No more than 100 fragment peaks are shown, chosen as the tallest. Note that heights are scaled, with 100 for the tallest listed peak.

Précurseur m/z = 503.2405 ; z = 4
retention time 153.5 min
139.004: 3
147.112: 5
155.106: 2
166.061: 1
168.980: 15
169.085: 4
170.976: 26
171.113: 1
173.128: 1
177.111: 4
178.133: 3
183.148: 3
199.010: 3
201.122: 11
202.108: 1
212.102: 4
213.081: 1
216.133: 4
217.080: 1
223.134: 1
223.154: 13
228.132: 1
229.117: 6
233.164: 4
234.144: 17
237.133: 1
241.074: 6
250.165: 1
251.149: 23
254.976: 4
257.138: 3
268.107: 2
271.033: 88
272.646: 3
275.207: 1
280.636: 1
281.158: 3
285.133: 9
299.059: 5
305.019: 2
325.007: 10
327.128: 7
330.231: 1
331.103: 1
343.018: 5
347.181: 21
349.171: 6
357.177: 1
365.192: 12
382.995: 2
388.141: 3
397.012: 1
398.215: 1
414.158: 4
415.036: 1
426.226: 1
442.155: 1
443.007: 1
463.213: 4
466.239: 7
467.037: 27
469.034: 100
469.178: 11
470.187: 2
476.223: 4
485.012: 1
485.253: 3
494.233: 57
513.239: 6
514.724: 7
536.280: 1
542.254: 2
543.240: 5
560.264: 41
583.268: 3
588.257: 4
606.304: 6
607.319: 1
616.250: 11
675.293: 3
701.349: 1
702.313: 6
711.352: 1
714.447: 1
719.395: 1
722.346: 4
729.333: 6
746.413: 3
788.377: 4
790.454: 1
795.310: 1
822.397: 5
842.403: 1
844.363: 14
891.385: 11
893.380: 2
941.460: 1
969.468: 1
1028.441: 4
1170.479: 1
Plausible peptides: {"HLNEIDLFHCIDPNDSK": "firm"}
Modifications: none | Theoretical neutral mass: 2008.9313 Da | Precursor error: +0.8 ppm | Matched intensity: 38% | Cleavages seen: 15 of 16 | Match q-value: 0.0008 | Measured neutral mass: 2008.933 Da
Marked peaks: {"b4": 494.233, "y5": 560.264, "b2": 251.149, "b3-H2O": 347.181, "y2": 234.144, "a2": 223.154, "b3": 365.192, "y8": 891.385, "y9++": 514.724, "internal DPN": 327.128, "a4": 466.239, "y3": 349.171, "y12++": 702.313, "y1": 147.112, "y5-NH3": 543.240, "y9": 1028.441, "b4-H2O": 476.223, "y7": 788.377, "y4": 463.213, "b6": 722.346, "y2-H2O": 216.133, "y10++": 588.257, "internal PNDS": 414.158, "y6": 675.293, "internal FHC": 388.141, "y5-H2O": 542.254, "internal DPND": 442.155, "b5": 607.319, "y5++": 280.636, "internal LNE": 357.177, "internal LFH": 398.215}

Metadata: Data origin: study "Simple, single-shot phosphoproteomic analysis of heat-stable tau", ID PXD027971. The study covers Macaca mulatta and Rattus norvegicus. The sample: material: dorsolateral prefrontal cortex; time: 25.3 years of age; age group: aged; extract: heat-stable fraction, total lysate (unenriched). Digestion: trypsin. Instrument of acquisition: Q Exactive.